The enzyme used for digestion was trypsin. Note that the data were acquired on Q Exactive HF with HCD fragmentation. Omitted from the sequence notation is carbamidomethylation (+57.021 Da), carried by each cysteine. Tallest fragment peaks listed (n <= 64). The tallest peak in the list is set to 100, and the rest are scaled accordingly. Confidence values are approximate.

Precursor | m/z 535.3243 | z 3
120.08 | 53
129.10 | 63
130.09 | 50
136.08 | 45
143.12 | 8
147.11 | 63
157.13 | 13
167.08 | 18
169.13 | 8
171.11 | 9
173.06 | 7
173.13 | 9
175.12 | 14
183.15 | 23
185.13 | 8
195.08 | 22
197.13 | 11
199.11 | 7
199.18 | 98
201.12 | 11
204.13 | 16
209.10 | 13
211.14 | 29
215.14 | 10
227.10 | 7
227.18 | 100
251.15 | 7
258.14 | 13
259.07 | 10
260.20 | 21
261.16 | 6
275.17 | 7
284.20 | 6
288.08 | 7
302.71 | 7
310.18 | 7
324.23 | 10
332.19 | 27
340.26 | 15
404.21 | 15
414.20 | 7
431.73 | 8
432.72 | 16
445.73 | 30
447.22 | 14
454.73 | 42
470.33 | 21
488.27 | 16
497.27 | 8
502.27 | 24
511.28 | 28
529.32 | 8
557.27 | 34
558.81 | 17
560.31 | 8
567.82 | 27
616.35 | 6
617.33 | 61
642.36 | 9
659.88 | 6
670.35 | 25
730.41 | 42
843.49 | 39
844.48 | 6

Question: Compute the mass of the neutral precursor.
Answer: That works out to 1602.951 Da: (m/z − 1.00728) × 3.

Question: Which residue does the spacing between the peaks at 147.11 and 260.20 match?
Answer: Peak-to-peak difference 113.09; matches leucine or isoleucine (L/I), residue mass 113.08.

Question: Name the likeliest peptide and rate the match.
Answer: REAAELHTLLPLLK
Confidence in the match: 99%

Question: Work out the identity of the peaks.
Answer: y1-H2O 129.10; y1-NH3 130.09; y1 147.11; y2 260.20; internal LLP 324.23; b7²⁺ 404.21; b8-H2O²⁺ 445.73; b8²⁺ 454.73; y4 470.33; b9-H2O²⁺ 502.27; b9²⁺ 511.28; p-H2O³⁺ 529.32; b5 557.27; b10-H2O²⁺ 558.81; b10²⁺ 567.82; a6 642.36; b6 670.35